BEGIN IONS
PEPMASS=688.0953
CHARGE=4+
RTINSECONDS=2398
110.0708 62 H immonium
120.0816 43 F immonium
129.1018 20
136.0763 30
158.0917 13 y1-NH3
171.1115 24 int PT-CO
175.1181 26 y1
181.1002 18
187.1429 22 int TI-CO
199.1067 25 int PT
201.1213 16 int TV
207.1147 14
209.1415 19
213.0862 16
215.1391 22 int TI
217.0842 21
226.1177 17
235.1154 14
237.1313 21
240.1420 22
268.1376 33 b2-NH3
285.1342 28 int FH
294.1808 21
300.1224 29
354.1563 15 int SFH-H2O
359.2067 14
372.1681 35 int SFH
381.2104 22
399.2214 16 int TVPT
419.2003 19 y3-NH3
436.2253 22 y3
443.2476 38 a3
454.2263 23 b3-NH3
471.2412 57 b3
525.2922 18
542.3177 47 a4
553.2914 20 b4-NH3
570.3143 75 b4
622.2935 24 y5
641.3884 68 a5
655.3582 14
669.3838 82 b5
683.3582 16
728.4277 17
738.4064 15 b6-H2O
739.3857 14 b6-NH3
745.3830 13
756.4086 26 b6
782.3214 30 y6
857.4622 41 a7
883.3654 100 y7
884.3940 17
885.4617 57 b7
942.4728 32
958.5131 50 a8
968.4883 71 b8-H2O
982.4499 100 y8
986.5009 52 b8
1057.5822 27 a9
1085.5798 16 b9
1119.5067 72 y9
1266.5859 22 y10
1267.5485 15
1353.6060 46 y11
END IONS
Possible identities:
  RQWVVSETVPTISFHVTC(+57.02)GENFR [very high, 99%]
Modified residues: carbamidomethylation on C18
Chemical formula: C122H185N35O36S
Theoretical neutral mass: 2748.3442 Da
Precursor mass error: +2.9 ppm
Share of listed intensity explained: 78%
Protein: TRPM8 channel-associated factor 3 (LOC100358868, G1SF28)
Species: Oryctolagus cuniculus

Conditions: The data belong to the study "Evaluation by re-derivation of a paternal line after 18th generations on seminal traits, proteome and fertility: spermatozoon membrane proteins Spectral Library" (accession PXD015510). Biological source: Oryctolagus cuniculus cuniculus. Conditions of this sample: strain: paternal line R; material: spermatozoa. Protein cleavage by trypsin. Acquired on TripleTOF 5600.